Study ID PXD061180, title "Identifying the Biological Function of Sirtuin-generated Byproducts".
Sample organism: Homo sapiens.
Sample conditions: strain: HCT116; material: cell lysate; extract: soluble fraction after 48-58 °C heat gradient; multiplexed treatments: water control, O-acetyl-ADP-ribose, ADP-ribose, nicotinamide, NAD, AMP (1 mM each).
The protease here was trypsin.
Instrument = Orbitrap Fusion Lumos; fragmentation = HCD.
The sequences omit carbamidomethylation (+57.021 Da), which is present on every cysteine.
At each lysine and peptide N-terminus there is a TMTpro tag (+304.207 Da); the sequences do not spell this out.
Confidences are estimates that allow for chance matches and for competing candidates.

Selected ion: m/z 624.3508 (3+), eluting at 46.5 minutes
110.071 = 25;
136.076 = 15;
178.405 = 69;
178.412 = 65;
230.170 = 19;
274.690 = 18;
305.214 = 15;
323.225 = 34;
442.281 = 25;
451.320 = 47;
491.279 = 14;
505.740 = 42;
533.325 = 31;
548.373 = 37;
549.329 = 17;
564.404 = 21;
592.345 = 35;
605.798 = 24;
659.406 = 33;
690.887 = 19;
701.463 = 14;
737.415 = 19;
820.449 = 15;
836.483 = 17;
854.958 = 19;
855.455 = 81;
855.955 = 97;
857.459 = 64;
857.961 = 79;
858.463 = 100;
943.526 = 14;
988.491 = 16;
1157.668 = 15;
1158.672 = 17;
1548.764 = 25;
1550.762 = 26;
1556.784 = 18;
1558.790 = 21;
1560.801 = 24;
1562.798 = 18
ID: unassigned
Neutral mass: 1870.031 Da